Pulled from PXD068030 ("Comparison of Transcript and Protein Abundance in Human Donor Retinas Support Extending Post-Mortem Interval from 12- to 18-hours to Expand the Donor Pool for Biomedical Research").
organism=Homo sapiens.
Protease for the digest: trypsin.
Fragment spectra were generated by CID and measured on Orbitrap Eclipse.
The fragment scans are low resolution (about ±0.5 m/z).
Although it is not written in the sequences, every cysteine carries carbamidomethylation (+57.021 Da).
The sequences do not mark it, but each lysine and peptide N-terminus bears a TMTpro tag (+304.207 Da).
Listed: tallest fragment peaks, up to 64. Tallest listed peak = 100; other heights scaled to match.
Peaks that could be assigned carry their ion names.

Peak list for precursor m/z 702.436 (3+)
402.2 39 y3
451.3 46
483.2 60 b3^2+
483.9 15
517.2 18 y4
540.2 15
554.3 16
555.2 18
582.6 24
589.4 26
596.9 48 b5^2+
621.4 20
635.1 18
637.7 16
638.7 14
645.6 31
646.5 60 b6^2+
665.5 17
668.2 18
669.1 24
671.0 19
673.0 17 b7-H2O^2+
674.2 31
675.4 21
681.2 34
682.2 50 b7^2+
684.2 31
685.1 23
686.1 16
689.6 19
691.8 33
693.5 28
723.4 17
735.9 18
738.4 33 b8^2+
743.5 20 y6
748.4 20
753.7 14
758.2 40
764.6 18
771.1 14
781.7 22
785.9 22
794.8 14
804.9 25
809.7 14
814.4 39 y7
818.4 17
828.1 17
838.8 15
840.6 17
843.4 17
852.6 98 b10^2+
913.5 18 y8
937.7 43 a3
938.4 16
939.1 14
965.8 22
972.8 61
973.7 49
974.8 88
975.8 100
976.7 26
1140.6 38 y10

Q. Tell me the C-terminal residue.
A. Residue: arginine (R).

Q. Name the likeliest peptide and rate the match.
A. KLDNLVAILDINR
Estimated probability: 99%

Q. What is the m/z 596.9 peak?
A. m/z 596.9 is b5^2+: the first 5 residues (KLDNL), charge 2+.